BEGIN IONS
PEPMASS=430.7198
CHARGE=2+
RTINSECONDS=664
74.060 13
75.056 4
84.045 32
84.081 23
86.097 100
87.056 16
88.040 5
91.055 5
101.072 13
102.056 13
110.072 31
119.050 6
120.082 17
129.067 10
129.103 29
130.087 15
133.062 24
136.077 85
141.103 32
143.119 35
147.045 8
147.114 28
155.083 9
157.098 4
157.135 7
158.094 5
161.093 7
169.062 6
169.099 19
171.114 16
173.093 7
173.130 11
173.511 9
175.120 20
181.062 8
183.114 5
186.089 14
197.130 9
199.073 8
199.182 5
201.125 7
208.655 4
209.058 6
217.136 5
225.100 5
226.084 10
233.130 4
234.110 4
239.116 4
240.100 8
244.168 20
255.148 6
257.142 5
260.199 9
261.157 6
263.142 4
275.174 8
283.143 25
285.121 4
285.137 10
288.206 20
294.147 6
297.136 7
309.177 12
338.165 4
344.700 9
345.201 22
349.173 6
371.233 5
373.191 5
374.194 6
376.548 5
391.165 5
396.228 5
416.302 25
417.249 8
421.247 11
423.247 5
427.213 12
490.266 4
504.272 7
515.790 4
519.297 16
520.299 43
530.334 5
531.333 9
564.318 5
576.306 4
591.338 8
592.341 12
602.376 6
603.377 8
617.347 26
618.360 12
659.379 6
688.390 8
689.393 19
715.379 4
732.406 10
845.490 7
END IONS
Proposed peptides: no reliable match
Observed mass: 859.425 Da

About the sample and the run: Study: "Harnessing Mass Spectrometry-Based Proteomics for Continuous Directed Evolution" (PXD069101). Organism of origin: Saccharomyces cerevisiae. Recorded for this sample: method: nano C18 LC, Orbitrap Fusion DDA, label-free. Proteolysis: trypsin. The fragments were produced by HCD.